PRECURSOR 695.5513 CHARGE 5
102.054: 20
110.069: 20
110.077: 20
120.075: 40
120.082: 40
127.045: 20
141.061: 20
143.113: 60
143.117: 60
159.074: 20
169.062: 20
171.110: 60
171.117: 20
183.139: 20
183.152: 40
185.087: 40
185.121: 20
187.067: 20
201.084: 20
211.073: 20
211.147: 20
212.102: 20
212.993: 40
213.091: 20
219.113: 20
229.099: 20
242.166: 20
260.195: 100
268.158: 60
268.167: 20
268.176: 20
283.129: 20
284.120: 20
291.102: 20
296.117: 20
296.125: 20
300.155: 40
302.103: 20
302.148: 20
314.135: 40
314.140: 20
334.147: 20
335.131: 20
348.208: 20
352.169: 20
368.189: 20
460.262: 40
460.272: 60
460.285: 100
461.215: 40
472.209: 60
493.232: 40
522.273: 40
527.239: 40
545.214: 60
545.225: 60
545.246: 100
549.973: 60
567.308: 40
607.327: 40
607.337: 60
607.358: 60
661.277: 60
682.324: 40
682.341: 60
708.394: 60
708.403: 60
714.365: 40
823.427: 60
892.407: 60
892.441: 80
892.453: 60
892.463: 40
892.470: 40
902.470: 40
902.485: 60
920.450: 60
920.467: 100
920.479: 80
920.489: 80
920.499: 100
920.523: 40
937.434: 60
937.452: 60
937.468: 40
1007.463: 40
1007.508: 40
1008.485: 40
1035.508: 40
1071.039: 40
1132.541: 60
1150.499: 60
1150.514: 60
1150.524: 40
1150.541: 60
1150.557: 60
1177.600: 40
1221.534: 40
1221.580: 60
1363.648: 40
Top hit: ANGGPLGEGLDPLHPGGAFDPLGLADDPDTFAELK, probability 0.90
Error: +11.9 ppm
Stretches of unproven order: A1-L24, A32-E33, L34-K35
Peak labels: immonium E (102.054), immonium H (110.069), immonium F (120.082), b2-17 (169.062), y2 (260.195), y4 (460.272), b6-17 (493.232), y5 (607.337), y6 (708.394), y7 (823.427), y8-18 (902.470), y8 (920.467), y9 (1035.508), y10 (1150.524), y11 (1221.580)

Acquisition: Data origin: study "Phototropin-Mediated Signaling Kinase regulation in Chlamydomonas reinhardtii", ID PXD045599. The specimen is from Chlamydomonas reinhardtii. enzyme=trypsin. Which instrument? TripleTOF 5600.